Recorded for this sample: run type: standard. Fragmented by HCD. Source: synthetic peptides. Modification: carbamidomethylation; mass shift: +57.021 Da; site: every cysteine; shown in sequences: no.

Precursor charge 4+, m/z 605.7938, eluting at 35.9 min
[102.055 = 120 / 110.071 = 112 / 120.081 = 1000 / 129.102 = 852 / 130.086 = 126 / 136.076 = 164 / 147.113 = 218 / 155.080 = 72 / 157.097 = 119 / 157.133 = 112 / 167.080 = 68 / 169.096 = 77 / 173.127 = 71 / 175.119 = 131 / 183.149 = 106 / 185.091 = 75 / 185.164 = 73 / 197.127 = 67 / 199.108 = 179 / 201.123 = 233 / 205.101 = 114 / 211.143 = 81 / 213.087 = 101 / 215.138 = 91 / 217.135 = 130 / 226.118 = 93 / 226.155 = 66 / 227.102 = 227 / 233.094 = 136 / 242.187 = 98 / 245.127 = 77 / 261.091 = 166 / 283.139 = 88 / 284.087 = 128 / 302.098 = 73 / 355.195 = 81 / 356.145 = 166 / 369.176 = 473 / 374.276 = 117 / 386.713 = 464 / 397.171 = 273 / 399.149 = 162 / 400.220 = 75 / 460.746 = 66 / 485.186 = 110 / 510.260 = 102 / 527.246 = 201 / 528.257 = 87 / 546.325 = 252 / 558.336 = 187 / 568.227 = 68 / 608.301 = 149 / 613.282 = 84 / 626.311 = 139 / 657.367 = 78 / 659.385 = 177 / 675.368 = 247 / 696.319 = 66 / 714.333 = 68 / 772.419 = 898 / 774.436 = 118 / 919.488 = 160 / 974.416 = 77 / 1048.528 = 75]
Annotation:
147.113	y1 +K
374.276	y3 +KV
546.325	y5 +GD
675.368	y6 +E
772.419	y7 +P
386.713	y7²⁺
919.488	y8 +F
1048.528	y9 +E
302.098	b3 +EGD
129.102	y1-H2O
130.086	y1-NH3
284.087	b3-H2O
397.171	b4-H2O
510.260	b5-H2O
102.055	a1
199.108	internal-PE-CO
205.101	internal-TM-CO
217.135	internal-FP-CO
226.155	internal-KP
227.102	internal-PE
233.094	internal-TM
242.187	internal-LK
245.127	internal-FP
261.091	internal-ME
355.195	internal-KPE
356.145	internal-PEE
399.149	internal-PEGD
400.220	internal-GDKV
485.186	internal-PEEE
527.246	internal-PEGDK
626.311	internal-PEGDKV
120.081	imm F
Best match: EGDILKPEEETMEFPEGDKVK
Certainty: high, 90%
PTMs: none
Elemental formula: C105H166N24O39S
Precursor error: -0.2 ppm
Neutral mass: 2419.146 Da
Order not fixed by the main ion series: E1-D3, I4-M12, G17-D18, K19-V20